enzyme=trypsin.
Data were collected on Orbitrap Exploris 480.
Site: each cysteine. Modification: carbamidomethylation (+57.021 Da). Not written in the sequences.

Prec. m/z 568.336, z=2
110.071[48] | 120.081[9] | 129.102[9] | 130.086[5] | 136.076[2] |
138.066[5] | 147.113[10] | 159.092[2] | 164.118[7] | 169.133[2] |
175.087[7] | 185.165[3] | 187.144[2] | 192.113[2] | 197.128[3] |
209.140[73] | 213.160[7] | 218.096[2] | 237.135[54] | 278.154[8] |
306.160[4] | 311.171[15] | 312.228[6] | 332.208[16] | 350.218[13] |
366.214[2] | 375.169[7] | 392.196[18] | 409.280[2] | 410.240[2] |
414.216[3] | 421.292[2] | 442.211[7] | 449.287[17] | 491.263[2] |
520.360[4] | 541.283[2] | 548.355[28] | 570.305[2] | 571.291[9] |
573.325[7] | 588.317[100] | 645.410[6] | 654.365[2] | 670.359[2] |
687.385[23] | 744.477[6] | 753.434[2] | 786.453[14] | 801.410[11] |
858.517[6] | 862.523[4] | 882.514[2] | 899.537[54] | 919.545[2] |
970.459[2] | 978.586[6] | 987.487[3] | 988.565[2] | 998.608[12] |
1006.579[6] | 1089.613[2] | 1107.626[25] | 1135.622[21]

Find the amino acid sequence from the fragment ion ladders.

The precursor ion at m/z 568.336 carries charge 2+, so its neutral mass is 1134.657 Da.

From the C-terminus, the y series, with water plus one proton (19.018) as its origin:
y1 147.113: +128.095 = K
y2 278.154: +131.041 = M
y3 392.196: +114.042 = N
y4 491.263: +99.067 = V
y5 588.317: +97.054 = P
y6 687.385: +99.068 = V
y7 786.453: +99.068 = V
y8 899.537: +113.084 = L/I
y9 998.608: +99.071 = V
Delta (MH+ - last y): 137.06 = H

Series: b; read from: N-terminus; start: a proton (1.007):
b2 237.135: +236.128 = a gap consistent with H + V
b3 350.218: +113.083 = L/I
b4 449.287: +99.069 = V
b5 548.355: +99.068 = V
b6 645.410: +97.055 = P
b7 744.477: +99.067 = V
b8 858.517: +114.040 = N
Last b -> MH+ - H2O (whole peptide): 259.14 = a gap consistent with K + M

With a calculated mass of 1134.658 Da, HVIVVPVNMK is the matched peptide. Note that the steps do not separate L from I.

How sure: very high
Matched peaks: 147.113 (y1), 278.154 (y2), 392.196 (y3), 491.263 (y4), 588.317 (y5), 687.385 (y6), 786.453 (y7), 899.537 (y8), 998.608 (y9), 237.135 (b2), 350.218 (b3), 449.287 (b4), 548.355 (b5), 645.410 (b6), 744.477 (b7), 858.517 (b8), 129.102 (y1-18), 130.086 (y1-17), 375.169 (y3-17), 571.291 (y5-17), 670.359 (y6-17), 882.514 (y8-17), 332.208 (b3-18), 209.140 (a2), 421.292 (a4), 520.360 (a5), 169.133 (int. VP-28), 185.165 (int. VI-28), 197.128 (int. VP), 213.160 (int. VI), 311.171 (int. PVN), 312.228 (int. VIV), 409.280 (int. IVVP), 410.240 (int. VPVN), 442.211 (int. PVNM), 110.071 (immonium H)